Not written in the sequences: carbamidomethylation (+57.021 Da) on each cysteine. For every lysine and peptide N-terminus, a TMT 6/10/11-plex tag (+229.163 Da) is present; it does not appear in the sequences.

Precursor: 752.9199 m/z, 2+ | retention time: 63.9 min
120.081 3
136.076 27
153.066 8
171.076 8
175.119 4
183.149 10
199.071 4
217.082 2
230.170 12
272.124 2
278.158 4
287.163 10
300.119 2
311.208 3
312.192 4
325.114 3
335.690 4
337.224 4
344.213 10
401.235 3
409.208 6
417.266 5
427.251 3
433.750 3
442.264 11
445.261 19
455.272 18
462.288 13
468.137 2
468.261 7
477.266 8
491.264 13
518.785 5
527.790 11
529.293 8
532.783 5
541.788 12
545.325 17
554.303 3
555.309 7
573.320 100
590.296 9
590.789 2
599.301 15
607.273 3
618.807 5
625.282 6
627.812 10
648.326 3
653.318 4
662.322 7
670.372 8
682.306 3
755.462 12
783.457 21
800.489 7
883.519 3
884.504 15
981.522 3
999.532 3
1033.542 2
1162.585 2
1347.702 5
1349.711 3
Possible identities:
- LEAQEQAFLAR	strong, 90%
PTMs: only the fixed ones | Formula: C64[13C]4H110N17[15N]O20 | Mass error: +0.3 ppm | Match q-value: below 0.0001 | Protein's organism: Homo sapiens | Residues the ladder does not order: A3-A7, F8-A10
Fragment matches: {"immonium F": 120.081, "y1": 175.119, "tag ion": 230.170, "y7-17^2": 409.208, "b7-18": 981.522, "b7": 999.532, "y9": 1033.542, "y10": 1162.585}

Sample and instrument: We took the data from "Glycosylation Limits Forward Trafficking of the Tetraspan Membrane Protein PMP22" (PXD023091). The material is from Homo sapiens. The digest was prepared with trypsin. Which fragmentation method? HCD.